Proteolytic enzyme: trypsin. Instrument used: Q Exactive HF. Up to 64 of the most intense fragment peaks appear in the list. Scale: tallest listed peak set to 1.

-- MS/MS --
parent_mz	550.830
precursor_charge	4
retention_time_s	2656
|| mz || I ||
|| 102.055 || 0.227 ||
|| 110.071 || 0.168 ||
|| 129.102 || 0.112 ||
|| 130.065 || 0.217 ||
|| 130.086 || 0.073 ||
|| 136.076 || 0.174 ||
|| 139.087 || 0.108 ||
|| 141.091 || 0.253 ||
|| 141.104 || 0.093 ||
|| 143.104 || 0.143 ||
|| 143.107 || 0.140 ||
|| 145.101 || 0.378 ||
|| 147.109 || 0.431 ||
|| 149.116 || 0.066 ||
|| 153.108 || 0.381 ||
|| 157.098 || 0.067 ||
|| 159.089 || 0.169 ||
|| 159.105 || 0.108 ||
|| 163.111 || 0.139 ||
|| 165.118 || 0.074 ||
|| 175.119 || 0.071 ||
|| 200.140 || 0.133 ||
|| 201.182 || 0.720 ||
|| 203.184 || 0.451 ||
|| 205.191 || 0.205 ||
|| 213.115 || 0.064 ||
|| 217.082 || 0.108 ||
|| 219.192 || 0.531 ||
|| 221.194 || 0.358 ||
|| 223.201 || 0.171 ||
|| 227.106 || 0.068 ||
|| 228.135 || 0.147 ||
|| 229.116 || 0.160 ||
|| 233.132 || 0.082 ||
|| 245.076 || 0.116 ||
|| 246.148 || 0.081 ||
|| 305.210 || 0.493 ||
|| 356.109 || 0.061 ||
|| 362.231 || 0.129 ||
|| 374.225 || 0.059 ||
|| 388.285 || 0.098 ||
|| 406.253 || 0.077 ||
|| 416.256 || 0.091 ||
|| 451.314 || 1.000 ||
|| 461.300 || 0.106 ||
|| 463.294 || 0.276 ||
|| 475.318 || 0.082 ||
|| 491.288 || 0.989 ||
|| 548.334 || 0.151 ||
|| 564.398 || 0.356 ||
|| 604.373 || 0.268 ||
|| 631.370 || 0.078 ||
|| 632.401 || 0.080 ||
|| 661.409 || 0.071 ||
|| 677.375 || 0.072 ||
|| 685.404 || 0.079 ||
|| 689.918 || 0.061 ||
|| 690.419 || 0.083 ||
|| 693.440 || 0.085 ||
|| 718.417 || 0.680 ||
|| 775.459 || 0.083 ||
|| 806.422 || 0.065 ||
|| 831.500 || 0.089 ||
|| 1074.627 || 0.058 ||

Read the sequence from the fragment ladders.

Neutral mass 2199.291 Da (precursor m/z 550.830, 4+).

y-ion ladder, read starting at the C-terminus, from H2O plus a proton (19.018):
y1 451.314: +432.296 = K(+304.21)
y2 564.398: +113.084 = L/I
y3 693.440: +129.042 = E
Last y -> MH+ (whole peptide): 1506.86 = a stretch of undetermined residues

In the b series, reading runs from the N-terminus and begins at a proton (1.007):
b1 491.288: +490.281 = W with the terminal +304.21
b2 604.373: +113.085 = L/I
b3 718.417: +114.044 = N
b4 831.500: +113.083 = L/I

The complement of y 693.440 lies 676.37 from b 831.500: a stretch of undetermined residues

The steps fix (+304.21)-WLNL{676.37}ELK(+304.21), where a mass stands for residues that they leave open. Any L could be I.

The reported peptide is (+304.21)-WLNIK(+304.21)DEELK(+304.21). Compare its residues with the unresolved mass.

676.37 = K(+304.21)DE (calculated 676.370)
Total: 2199.303 Da calculated, 2199.291 Da from the precursor.

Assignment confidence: very strong, 99%
Labelled peaks: 102.055 imm(E), 159.089 imm(W), 305.210 cleaved tag, 451.314 y1, 463.294 a1, 491.288 b1, 564.398 y2, 604.373 b2, 632.401 b5²⁺, 661.409 int IK(+304.21)D, 677.375 int K(+304.21)DE, 685.404 y6²⁺, 689.918 b6²⁺, 690.419 a3, 693.440 y3, 718.417 b3, 775.459 int NIK(+304.21)D, 831.500 b4